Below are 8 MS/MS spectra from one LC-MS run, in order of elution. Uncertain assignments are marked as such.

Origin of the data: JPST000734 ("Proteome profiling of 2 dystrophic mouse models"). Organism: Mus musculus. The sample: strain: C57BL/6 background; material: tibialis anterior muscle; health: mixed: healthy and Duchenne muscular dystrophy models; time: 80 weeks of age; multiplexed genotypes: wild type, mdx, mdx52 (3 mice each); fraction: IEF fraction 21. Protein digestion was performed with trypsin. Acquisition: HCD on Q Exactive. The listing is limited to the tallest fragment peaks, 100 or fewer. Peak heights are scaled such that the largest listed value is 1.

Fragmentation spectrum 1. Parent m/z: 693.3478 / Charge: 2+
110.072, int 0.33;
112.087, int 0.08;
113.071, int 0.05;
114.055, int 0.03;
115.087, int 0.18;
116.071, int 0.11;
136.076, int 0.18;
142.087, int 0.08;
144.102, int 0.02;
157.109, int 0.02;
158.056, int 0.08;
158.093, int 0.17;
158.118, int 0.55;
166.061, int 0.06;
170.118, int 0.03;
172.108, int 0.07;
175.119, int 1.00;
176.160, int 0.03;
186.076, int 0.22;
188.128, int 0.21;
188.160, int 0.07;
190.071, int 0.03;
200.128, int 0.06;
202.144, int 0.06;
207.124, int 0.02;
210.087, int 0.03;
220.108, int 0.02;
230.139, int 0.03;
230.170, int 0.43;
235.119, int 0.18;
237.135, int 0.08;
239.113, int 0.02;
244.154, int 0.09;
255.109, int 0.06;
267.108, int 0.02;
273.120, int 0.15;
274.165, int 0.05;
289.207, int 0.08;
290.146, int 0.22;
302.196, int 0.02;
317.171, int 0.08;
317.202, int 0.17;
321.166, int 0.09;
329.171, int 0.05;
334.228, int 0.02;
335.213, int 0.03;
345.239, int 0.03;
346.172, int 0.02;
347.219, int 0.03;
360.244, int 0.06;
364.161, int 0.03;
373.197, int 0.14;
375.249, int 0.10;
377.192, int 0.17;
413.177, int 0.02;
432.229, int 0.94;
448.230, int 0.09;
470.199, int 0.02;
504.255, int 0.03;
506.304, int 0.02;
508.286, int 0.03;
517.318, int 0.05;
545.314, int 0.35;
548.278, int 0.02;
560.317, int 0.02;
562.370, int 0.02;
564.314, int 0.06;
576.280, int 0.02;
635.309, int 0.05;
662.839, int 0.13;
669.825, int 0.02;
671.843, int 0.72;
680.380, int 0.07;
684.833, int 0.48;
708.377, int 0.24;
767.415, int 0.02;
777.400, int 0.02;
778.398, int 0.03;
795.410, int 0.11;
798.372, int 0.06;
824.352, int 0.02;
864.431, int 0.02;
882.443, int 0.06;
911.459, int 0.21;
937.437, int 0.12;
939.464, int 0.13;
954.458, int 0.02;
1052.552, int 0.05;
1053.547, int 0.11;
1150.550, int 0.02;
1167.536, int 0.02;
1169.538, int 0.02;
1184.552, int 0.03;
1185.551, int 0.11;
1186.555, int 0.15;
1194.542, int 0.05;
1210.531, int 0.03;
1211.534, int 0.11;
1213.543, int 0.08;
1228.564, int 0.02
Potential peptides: {"[TMT6plex]-SDLYSSGR[Deamidated]DR": "fairly high"}
Mods: a TMT 6/10/11-plex tag on the N-terminus and citrullination on R8; Intensity explained: 47%; Neutral mass: 1384.681 Da
Fragment annotation:
ion	m/z
immonium R-NH3	112.087
immonium Y	136.076
y1-H2O	157.109
y1-NH3	158.093
y1	175.119
whole tag	230.170
y2-NH3	273.120
a1	289.207
y2	290.146
b1	317.202
b2	432.229
y4	504.255
a3	517.318
b3	545.314
a4	680.380
prec-NH3++	684.833
b4	708.377
a5	767.415
b5-H2O	777.400
b5	795.410
y7-NH3	824.352
b6-H2O	864.431
b6	882.443
y8-NH3	937.437
b7	939.464
y8	954.458
b9-NH3	1194.542

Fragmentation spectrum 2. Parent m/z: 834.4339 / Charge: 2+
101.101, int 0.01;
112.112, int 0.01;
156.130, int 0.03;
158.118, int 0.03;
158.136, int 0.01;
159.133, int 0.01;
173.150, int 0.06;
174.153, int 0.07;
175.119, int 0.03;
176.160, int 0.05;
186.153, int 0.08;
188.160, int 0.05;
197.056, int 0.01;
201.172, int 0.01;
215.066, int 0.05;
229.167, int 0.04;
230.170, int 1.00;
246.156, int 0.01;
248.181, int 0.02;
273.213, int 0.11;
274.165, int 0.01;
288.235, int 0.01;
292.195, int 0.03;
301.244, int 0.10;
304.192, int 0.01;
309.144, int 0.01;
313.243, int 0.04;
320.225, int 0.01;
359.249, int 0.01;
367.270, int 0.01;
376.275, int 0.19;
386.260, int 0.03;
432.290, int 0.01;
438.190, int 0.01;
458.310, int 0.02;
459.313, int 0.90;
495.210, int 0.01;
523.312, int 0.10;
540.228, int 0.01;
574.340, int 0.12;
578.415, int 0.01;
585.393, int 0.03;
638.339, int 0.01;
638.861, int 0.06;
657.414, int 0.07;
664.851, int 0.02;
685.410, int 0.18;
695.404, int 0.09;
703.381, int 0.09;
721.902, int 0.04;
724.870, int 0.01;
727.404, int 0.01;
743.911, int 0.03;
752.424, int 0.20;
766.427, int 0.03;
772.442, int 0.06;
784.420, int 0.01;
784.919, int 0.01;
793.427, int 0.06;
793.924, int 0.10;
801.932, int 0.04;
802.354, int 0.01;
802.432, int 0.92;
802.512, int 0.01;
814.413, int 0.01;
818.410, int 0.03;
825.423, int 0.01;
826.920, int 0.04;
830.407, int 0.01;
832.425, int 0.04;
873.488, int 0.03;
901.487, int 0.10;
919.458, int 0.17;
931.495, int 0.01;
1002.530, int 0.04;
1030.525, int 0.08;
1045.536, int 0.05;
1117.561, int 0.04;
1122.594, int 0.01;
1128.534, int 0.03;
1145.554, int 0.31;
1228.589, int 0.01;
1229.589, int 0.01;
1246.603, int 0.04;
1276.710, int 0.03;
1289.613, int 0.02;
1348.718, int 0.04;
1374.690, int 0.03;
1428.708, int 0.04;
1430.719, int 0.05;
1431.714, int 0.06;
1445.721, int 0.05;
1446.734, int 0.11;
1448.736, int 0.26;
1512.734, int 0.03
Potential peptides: {"[TMT6plex]-NLK[Succinyl]SEEDM[Oxidation]K[TMT6plex]": "fairly high"}
Mods: a TMT 6/10/11-plex tag on the N-terminus, succinylation on K3, oxidation on M8 and a TMT 6/10/11-plex tag on K9; Intensity explained: 62%; Protein: Myoglobin (Mb, P04247); Neutral mass: 1666.853 Da
Fragment annotation:
ion	m/z
whole tag	230.170
y1-NH3	359.249
y1	376.275
y2-CH4SO	459.313
y2	523.312
y3-CH4SO	574.340
y3	638.339
a3	657.414
b3	685.410
y4-CH4SO	703.381
b4	772.442
prec-CH4SO++	802.432
prec-H2O++	825.423
y5-CH4SO	832.425
a5	873.488
b5	901.487
y6-CH4SO	919.458
a6	1002.530
b6	1030.525
a7	1117.561
b7-NH3	1128.534
b7	1145.554
b8-CH4SO	1228.589
b8-CH4SO isotope	1229.589

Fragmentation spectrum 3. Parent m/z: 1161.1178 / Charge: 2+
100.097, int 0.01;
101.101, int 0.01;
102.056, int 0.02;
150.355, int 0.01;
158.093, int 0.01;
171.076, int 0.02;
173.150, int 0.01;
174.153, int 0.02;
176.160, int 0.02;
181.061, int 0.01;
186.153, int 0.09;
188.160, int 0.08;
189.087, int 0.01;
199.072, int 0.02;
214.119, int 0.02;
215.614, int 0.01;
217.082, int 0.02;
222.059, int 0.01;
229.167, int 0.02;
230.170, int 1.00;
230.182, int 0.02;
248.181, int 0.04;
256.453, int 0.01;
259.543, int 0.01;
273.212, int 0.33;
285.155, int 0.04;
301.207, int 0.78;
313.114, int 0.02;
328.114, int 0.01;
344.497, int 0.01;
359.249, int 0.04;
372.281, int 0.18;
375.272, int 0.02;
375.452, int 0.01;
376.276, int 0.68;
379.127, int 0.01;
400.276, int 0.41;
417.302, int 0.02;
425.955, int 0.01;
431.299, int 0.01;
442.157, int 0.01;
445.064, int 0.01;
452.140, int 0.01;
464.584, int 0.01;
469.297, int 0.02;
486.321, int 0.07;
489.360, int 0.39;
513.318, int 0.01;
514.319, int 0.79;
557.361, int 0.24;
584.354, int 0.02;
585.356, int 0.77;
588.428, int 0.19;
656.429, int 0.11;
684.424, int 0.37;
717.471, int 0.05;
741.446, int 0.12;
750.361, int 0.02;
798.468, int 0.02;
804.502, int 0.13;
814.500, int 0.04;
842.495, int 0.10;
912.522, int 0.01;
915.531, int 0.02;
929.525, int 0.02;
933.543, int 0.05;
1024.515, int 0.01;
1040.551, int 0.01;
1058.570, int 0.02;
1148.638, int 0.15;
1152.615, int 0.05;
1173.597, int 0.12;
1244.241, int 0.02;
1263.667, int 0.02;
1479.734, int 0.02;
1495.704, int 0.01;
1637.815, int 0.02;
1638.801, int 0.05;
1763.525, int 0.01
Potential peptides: {"[TMT6plex]-AVNAVGTSEN[Deamidated]SQESEVIK[TMT6plex]": "high"}
Mods: a TMT 6/10/11-plex tag on the N-terminus, deamidation on N10 and a TMT 6/10/11-plex tag on K18; Intensity explained: 90%; Protein: Myomesin 2 (Myom2, Q14BI5); Neutral mass: 2320.221 Da
Fragment annotation:
ion	m/z
immonium E	102.056
int(TS-H2O)	171.076
int(TS)	189.087
int(SE-H2O)	199.072
int(VN)	214.119
int(SE)	217.082
whole tag	230.170
a1	273.212
int(VNA)	285.155
b1	301.207
y1-NH3	359.249
a2	372.281
y1	376.276
b2	400.276
a3	486.321
y2	489.360
b3	514.319
a4	557.361
b4	585.356
y3	588.428
a5	656.429
b5	684.424
y4	717.471
b6	741.446
y5	804.502
a7	814.500
b7	842.495
y6-H2O	915.531
b8	929.525
y6	933.543
b9-H2O	1040.551
b9	1058.570
y8	1148.638
b10	1173.597
y9	1263.667
y11	1479.734
y13	1637.815

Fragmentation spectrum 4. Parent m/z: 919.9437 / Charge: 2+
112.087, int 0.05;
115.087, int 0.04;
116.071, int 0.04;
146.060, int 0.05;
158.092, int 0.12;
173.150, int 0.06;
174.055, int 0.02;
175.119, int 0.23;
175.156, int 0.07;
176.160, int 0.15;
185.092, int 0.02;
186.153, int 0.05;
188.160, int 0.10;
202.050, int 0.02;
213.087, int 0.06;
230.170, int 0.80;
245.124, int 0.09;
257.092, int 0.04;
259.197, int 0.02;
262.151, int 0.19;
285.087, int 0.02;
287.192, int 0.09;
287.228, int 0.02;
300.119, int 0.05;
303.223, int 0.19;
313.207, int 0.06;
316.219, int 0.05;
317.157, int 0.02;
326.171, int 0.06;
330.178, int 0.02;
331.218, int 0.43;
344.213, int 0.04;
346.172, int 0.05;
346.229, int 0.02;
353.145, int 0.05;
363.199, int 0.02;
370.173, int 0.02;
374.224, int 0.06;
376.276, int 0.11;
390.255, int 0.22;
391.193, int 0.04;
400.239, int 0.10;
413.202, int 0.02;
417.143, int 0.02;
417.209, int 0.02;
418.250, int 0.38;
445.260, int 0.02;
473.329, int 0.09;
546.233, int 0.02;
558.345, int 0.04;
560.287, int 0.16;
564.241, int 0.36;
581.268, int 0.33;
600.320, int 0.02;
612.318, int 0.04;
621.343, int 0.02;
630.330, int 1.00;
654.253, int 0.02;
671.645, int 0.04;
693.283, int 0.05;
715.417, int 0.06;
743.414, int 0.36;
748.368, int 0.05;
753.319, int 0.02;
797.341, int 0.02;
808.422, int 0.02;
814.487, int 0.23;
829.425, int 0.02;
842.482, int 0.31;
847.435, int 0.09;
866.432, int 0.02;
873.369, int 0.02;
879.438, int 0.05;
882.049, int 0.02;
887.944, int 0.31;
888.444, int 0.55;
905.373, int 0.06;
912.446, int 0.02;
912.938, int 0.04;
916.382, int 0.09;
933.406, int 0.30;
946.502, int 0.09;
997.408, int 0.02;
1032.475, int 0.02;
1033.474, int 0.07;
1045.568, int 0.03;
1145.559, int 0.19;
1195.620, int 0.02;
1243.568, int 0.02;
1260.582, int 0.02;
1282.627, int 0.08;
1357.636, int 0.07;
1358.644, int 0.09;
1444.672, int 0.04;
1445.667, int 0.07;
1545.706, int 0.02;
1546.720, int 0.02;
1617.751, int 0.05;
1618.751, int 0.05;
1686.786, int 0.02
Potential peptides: {"[TMT6plex]-TSPDLVPM[Oxidation]GDW[Dioxidation]TSR": "fairly high"}
Mods: a TMT 6/10/11-plex tag on the N-terminus, oxidation on M8 and dioxidation on W11; Intensity explained: 72%; Protein: AP-2 complex subunit alpha-2 (Ap2a2, P17427); Neutral mass: 1837.873 Da
Fragment annotation:
ion	m/z
immonium R-NH3	112.087
y1-NH3	158.092
y1	175.119
int(SP)	185.092
int(PD)	213.087
whole tag	230.170
y2-NH3	245.124
y2	262.151
int(SPD)	300.119
a1	303.223
int(PDL)	326.171
b1	331.218
y3-NH3	346.172
y3	363.199
a2	390.255
b2-H2O	400.239
int(SPDL)	413.202
int(PM[Oxidation]GD)	417.143
b2	418.250
y4-NH3	564.241
y4	581.268
b4-H2O	612.318
b4	630.330
a5	715.417
b5	743.414
y6	753.319
a6	814.487
b6	842.482
prec-CH4SO++	887.944
prec-CH4SO++ isotope	888.444
y8-CH4SO	933.406
y8	997.408
y9-CH4SO	1032.475
y10-CH4SO	1145.559
y11-CH4SO	1260.582
y12-CH4SO	1357.636
y12-CH4SO isotope	1358.644
y13-CH4SO	1444.672

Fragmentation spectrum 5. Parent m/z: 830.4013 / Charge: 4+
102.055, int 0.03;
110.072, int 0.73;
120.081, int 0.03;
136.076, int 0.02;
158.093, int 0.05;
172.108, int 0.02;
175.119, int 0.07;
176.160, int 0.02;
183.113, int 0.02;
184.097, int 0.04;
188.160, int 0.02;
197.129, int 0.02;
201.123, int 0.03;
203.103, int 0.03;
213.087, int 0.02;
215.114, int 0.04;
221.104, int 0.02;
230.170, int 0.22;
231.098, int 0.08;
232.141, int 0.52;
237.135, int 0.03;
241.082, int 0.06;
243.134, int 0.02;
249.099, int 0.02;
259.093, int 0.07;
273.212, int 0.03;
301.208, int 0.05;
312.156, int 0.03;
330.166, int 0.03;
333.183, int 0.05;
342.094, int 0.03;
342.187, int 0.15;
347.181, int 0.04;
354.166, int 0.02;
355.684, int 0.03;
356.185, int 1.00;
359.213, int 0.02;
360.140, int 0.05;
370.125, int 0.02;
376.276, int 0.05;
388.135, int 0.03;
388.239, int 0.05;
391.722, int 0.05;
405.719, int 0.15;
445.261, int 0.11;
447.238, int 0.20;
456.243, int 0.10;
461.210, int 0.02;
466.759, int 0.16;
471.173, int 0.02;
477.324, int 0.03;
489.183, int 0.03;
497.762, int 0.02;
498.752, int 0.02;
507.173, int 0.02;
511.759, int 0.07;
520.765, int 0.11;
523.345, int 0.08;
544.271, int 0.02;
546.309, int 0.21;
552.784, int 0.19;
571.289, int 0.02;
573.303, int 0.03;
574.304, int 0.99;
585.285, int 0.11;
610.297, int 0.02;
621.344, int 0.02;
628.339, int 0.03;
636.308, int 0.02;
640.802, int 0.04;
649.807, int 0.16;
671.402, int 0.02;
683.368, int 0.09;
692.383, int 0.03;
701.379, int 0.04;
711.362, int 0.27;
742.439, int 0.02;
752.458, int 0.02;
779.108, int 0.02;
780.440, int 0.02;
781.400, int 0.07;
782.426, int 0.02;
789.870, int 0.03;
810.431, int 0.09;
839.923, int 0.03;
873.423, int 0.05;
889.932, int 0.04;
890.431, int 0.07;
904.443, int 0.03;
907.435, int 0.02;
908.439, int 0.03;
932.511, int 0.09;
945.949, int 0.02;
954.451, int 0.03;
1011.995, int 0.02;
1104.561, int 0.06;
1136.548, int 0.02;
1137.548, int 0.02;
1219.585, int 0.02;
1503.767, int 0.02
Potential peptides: {"[TMT6plex]-ASGEHVTEEEIESLMK[Succinyl]DGDK[TMT6plex]NNDGR": "fairly high"}
Mods: a TMT 6/10/11-plex tag on the N-terminus, succinylation on K16 and a TMT 6/10/11-plex tag on K20; Intensity explained: 83%; Protein: Troponin C, skeletal muscle (Tnnc2, P20801); Neutral mass: 3317.576 Da
Fragment annotation:
ion	m/z
immonium E	102.055
immonium H	110.072
y1-NH3	158.093
y1	175.119
int(VT-H2O)	183.113
int(VT)	201.123
int(TE-CO)	203.103
int(TE-H2O)	213.087
y2-NH3	215.114
whole tag	230.170
int(TE)	231.098
y2	232.141
int(HV)	237.135
int(EE-H2O)	241.082
int(EI)	243.134
int(EE)	259.093
a1	273.212
b1	301.208
int(VTE-H2O)	312.156
int(VTE)	330.166
b5-H2O++	347.181
b5++	356.185
int(TEE)	360.140
int(EEE-H2O)	370.125
int(EEE)	388.135
b2	388.239
b6++	405.719
b3	445.261
b7-H2O++	447.238
b7++	456.243
y4	461.210
y6++	466.759
int(TEEE)	489.183
b8-H2O++	511.759
b8++	520.765
y8-NH3++	544.271
a4	546.309
y8++	552.784
b4	574.304
b9++	585.285
y9++	610.297
b10-H2O++	640.802
b10++	649.807
a5	683.368
int(DK[TMT6plex]NN)	701.379
b5	711.362
y11++	789.870
b6	810.431
y13++	889.932
y13++ isotope	890.431
y6	932.511
y14++	954.451
y8	1104.561
y9	1219.585

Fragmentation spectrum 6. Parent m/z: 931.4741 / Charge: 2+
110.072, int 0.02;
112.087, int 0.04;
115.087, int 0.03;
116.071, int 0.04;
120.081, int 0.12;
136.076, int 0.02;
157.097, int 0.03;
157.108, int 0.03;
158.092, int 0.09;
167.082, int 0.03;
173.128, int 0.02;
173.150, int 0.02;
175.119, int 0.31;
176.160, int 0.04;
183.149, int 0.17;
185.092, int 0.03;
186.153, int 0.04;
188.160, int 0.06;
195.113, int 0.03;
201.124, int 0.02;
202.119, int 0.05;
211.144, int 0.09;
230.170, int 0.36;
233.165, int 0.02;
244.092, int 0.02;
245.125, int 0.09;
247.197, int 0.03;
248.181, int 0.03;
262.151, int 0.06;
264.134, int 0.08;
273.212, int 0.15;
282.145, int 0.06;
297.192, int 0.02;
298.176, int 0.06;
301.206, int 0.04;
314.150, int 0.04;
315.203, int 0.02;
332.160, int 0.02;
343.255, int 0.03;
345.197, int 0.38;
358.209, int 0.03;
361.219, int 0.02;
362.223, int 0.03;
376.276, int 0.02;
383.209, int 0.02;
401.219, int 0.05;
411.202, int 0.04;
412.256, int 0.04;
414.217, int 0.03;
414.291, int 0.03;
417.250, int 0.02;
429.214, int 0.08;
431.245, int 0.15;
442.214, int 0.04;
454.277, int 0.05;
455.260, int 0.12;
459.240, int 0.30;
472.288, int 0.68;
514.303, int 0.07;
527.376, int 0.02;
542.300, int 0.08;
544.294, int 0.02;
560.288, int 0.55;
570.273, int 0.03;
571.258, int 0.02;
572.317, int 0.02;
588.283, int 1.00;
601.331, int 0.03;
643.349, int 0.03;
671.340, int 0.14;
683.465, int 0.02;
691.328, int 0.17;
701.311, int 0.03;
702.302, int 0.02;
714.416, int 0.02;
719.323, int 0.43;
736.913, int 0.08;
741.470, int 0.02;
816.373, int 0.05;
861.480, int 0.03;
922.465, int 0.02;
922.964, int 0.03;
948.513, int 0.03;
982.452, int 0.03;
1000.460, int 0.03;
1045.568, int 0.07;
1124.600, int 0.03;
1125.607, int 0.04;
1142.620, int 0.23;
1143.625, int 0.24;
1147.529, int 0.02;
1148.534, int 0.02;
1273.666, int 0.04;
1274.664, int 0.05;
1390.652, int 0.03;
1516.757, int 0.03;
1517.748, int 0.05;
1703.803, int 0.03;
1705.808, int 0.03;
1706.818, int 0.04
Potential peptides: {"[TMT6plex]-DNEMPPSFIEPLSR isolated at M+1": "high"}
Mods: a TMT 6/10/11-plex tag on the N-terminus; Intensity explained: 84%; Neutral mass: 1860.934 Da (M+1 peak)
Fragment annotation:
ion	m/z
immonium R-NH3	112.087
immonium F	120.081
int(PS-CO)	157.097
y1-H2O	157.108
y1-NH3	158.092
int(PS-H2O)	167.082
int(LS-CO)	173.128
y1	175.119
int(PL-CO)	183.149
int(PS)	185.092
int(PP)	195.113
int(LS)	201.124
int(PL)	211.144
whole tag	230.170
int(NE)	244.092
y2-NH3	245.125
y2	262.151
int(PPS-H2O)	264.134
int(PPS)	282.145
int(PLS)	298.176
int(PSF-H2O)	314.150
int(PSF)	332.160
b1	345.197
y3-NH3	358.209
int(PPSF)	429.214
y7++	431.245
b2-NH3	442.214
y4-H2O	454.277
y4-NH3	455.260
b2	459.240
y4	472.288
int(PPSFI)	542.300
a3	560.288
b3-H2O	570.273
b3-NH3	571.258
b3	588.283
y5	601.331
int(PPSFIE)	671.340
a4	691.328
b4-H2O	701.311
b4-NH3	702.302
y6	714.416
b4	719.323
b5	816.373
y7	861.480
prec-NH3++	922.465
prec-NH3++ isotope	922.964
y8	948.513
b7-H2O	982.452
b7	1000.460
y9	1045.568
y10-H2O	1124.600
y10-H2O isotope	1125.607
y10	1142.620
y10 isotope	1143.625
b8	1147.529
b8 isotope	1148.534
y11	1273.666
y11 isotope	1274.664
y13	1516.757
y13 isotope	1517.748

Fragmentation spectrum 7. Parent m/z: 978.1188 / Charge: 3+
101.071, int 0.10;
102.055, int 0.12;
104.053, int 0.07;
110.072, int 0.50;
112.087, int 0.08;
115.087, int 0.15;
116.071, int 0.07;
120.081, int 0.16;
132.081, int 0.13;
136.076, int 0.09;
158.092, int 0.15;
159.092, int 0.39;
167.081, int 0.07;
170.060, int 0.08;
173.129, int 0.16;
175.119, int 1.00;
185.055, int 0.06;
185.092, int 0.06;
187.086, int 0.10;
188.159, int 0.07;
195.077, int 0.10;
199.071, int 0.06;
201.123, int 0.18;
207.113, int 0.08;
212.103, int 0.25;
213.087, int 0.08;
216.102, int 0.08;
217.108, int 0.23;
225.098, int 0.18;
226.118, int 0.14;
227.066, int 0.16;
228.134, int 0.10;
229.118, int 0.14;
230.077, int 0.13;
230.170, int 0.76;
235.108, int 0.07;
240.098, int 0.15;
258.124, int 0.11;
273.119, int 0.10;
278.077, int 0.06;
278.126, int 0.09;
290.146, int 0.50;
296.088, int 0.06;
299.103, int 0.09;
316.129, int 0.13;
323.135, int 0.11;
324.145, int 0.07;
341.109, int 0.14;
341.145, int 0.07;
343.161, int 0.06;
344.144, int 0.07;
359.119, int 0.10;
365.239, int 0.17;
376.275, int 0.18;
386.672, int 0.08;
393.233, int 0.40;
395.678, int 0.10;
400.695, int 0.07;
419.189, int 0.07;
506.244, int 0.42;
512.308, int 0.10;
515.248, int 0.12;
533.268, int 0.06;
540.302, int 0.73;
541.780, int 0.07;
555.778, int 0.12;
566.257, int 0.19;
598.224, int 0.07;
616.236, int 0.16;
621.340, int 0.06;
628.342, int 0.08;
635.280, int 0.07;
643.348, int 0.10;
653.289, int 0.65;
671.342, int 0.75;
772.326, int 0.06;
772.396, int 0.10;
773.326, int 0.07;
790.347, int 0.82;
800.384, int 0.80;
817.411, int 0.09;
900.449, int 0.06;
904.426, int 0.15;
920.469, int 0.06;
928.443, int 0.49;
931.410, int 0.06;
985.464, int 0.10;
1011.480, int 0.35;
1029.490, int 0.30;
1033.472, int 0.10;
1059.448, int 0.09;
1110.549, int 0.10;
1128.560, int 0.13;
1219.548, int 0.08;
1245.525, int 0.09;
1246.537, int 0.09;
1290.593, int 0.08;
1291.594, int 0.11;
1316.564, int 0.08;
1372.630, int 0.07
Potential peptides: {"[TMT6plex]-YFMEQTVEDN[Deamidated]LAWERHSFEDR": "fairly high", "[TMT6plex]-YFMEQTVEDNLAWERHSFEDR isolated at M+1": "very low"}
The extra dalton could be deamidation or an isotope peak.
Mods: a TMT 6/10/11-plex tag on the N-terminus and deamidation on N10; Intensity explained: 67%; Protein: Myomesin 2 (Myom2, Q14BI5); Neutral mass: 2931.335 Da
Fragment annotation (top candidate):
ion	m/z
immonium Q	101.071
immonium E	102.055
immonium M	104.053
immonium H	110.072
immonium R-NH3	112.087
immonium F	120.081
immonium Y	136.076
y1-NH3	158.092
immonium W	159.092
int(TV-CO)	173.129
y1	175.119
int(TV)	201.123
int(SF-CO)	207.113
int(HS)	225.098
int(VE)	229.118
whole tag	230.170
int(SF)	235.108
int(AW)	258.124
y2-NH3	273.119
y2	290.146
int(WE)	316.129
int(VED)	344.144
a1	365.239
y6-H2O++	386.672
b1	393.233
y6++	395.678
y3	419.189
a2	512.308
b2	540.302
y4	566.257
y5-H2O	635.280
a3	643.348
y5	653.289
b3	671.342
y6-NH3	773.326
y6	790.347
b4	800.384
a5	900.449
b5	928.443
b6-H2O	1011.480
b6	1029.490
b7-H2O	1110.549
b7	1128.560
b9	1372.630

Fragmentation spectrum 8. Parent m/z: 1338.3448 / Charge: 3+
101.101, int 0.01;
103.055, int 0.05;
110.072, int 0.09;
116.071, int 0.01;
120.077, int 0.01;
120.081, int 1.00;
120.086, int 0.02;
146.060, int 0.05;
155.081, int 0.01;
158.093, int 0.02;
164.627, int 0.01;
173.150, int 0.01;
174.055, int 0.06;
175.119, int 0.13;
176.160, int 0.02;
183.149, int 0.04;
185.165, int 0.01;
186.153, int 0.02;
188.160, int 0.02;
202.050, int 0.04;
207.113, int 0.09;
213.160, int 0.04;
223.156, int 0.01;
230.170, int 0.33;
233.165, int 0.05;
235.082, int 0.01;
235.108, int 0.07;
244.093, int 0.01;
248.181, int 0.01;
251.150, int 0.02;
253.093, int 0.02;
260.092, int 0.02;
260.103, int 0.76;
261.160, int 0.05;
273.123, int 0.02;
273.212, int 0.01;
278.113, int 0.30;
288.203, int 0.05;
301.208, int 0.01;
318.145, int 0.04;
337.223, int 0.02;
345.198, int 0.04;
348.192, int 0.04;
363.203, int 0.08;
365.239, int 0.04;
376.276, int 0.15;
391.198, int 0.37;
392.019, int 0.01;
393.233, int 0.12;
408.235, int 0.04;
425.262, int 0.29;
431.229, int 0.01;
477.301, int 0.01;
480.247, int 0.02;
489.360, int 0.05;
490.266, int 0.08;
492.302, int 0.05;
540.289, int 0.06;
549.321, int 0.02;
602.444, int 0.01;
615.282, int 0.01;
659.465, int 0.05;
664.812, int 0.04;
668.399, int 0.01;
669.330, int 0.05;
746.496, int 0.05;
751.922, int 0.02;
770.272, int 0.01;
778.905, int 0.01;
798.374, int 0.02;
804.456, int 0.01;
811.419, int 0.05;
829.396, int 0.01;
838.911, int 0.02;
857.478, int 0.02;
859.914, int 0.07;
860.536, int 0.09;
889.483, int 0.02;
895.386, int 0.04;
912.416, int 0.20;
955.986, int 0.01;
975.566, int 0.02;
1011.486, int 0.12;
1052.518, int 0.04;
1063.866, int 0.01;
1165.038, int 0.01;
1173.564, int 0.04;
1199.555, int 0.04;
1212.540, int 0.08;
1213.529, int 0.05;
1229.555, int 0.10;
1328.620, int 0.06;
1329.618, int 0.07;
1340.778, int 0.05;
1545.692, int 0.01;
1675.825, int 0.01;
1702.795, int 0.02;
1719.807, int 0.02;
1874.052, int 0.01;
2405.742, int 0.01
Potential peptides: {"[TMT6plex]-YVGFDSWDK[TMT6plex]YQM[Oxidation]GDQN[Deamidated]VYPGPIDNSGLLK[TMT6plex] isolated at M+2": "low", "[TMT6plex]-YVGFDSWDK[TMT6plex]YQM[Oxidation]GDQ[Deamidated]NVYPGPIDNSGLLK[TMT6plex] isolated at M+2": "very low", "[TMT6plex]-YVGFDSWDK[TMT6plex]YQ[Deamidated]M[Oxidation]GDQNVYPGPIDNSGLLK[TMT6plex] isolated at M+2": "very low", "[TMT6plex]-YVGFDSWDK[TMT6plex]YQM[Oxidation]GDQNVYPGPIDNSGLLK[TMT6plex] isolated at M+3": "very low"}
The extra dalton could be deamidation or an isotope peak.
Protein: Ubiquitin carboxyl-terminal hydrolase 15 (Usp15, Q8R5H1); Neutral mass: 4012.013 Da (M+2 peak)
Fragment annotation (top candidate):
ion	m/z
immonium F	120.081
whole tag	230.170
int(YPG)	318.145
a1	365.239
y1	376.276
b1	393.233
int(PGPID)	480.247
y2	489.360
b2	492.302
b3	549.321
y3	602.444
y4	659.465
y5	746.496
y12++	751.922
b9++	778.905
b5	811.419
y6	860.536
y7	975.566
b8	1199.555